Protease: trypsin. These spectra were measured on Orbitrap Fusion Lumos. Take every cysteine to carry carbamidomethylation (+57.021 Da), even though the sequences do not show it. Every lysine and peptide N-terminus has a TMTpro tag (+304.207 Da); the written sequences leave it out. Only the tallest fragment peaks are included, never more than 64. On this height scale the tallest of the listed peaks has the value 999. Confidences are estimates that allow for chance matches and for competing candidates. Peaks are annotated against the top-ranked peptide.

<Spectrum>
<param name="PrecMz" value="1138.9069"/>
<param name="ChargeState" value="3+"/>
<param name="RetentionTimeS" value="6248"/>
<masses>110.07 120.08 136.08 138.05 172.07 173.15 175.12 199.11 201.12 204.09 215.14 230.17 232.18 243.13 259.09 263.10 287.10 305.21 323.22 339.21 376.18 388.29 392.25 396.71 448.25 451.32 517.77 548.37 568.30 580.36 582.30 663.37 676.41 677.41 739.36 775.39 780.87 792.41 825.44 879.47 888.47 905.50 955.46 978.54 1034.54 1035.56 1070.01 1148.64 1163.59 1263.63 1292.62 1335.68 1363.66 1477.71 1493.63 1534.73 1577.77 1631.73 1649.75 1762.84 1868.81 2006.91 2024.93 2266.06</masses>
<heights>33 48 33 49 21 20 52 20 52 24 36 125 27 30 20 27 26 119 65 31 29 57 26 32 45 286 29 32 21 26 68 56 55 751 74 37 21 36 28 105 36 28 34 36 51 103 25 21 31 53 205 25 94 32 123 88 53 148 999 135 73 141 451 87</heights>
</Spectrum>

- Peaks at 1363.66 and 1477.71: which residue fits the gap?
  The residue matching the gap of 114.05 is asparagine (N), residue mass 114.04.

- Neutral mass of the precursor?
  3413.699 Da, found by subtracting 1.00728 from the m/z and multiplying the difference by 3.

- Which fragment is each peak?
  451.32 y1 +K, 580.36 y2 +E, 677.41 y3 +P, 339.21 y3^2, 879.47 y5 +SD, 978.54 y6 +V, 1035.56 y7 +G, 1148.64 y8 +I, 392.25 b1 +S, 663.37 b3 +RD, 792.41 b4 +E, 396.71 b4^2, 905.50 b5 +I, 1034.54 b6 +E, 517.77 b6^2, 1163.59 b7 +E, 582.30 b7^2, 1292.62 b8 +E, 1363.66 b9 +A, 1477.71 b10 +N, 739.36 b10^2, 1534.73 b11 +G, 1649.75 b12 +D, 1762.84 b13 +I, 955.46 b14^2 +F, 2024.93 b15 +D, 775.39 b4-NH3, 888.47 b5-NH3, 1631.73 b12-H2O, 2006.91 b15-H2O, 1335.68 a9, 172.07 internal-NG, 215.14 internal-EI-CO, 243.13 internal-EI, 259.09 internal-EE, 263.10 internal-FD, 287.10 internal-NGD, 376.18 internal-DIF, 120.08 Imm-F, 305.21 whole tag

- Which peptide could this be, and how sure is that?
  SRDEIEEEANGDIFDIEIGVSDPEK, very strong

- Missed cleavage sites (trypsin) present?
  1 found, after R2.

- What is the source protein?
  Sorting nexin-2 (Snx2, Q9CWK8), residues 127 to 151.

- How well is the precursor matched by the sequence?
  Calc. m/z 1138.9063, error +0.5 ppm.

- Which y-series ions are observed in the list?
  y1, y2, y3, y5, y6, y7 and y8.